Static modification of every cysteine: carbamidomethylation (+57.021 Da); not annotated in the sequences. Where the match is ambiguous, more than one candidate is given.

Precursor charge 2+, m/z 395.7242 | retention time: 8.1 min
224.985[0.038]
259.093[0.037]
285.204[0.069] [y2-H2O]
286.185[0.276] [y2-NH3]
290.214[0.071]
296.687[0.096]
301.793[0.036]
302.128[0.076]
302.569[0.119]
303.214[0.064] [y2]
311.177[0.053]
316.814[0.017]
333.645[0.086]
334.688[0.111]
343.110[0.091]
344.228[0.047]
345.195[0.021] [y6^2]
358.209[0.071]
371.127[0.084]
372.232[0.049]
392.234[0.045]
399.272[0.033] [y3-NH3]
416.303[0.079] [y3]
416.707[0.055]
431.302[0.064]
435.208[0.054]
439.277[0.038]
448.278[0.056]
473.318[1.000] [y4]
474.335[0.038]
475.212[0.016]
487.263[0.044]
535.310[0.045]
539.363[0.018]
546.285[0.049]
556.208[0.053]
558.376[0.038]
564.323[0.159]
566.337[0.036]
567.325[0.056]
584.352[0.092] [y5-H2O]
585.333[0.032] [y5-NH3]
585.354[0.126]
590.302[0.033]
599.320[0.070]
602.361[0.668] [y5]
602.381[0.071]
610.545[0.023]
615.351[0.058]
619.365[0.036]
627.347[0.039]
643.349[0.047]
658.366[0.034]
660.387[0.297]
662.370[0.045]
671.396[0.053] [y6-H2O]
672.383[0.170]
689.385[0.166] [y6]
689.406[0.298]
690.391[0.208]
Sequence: TSEGLKR, 99%
Molecular formula: C32H59N11O12 | Share of listed intensity explained: 42% | Bonds covered: 5 of 6 | Protein: Nucleotidyltransferase family protein (CCNA_01210, A0A0H3C7D9) | Position in protein: 194-200 | Organism: Caulobacter vibrioides | Order taken from the database: K6-R7

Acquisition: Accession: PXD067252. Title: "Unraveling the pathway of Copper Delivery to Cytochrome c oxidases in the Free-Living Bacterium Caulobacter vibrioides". The sample derives from Caulobacter vibrioides NA1000. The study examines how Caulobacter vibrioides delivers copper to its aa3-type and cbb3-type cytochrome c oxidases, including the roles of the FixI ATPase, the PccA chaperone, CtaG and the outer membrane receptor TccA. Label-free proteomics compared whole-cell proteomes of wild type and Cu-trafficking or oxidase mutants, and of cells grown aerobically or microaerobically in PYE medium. The sample: strain: NA1000; material: whole cells. Digestion protease: trypsin. Source instrument: timsTOF Pro.